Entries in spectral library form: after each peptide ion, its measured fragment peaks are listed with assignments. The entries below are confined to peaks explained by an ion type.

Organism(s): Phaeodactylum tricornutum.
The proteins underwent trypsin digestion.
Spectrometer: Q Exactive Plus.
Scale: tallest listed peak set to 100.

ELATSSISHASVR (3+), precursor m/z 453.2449
(102.055 37) a1
(110.071 75) Imm-H
(145.097 30) int AT-CO
(155.081 17) int AT-H2O
(158.091 12) y1-NH3
(161.091 11) int TS-CO
(171.076 12) int TS-H2O
(173.091 28) int AT
(173.128 24) int SI-CO
(175.118 49) y1
(189.086 9) int TS
(201.123 14) int SI
(215.138 86) a2
(225.097 10) int SH
(225.122 20) b2-H2O
(243.133 14) b2
(258.143 9) int ASV
(285.160 24) y5 2+
(328.676 35) y6 2+
(338.181 10) int ISH
(361.220 17) y3
(385.218 16) y7 2+
(409.217 10) int ISHA
(428.733 28) y8 2+
(432.255 43) y4
(463.244 9) y9-H2O 2+
(472.249 42) y9 2+
(522.772 20) y10 2+
(549.286 8) y11-H2O 2+
(558.293 12) y11 2+
(569.313 40) y5
(656.344 100) y6
(752.407 8) y7-NH3
(769.427 17) y7
(856.458 22) y8
(943.487 17) y9
P(correct): 90%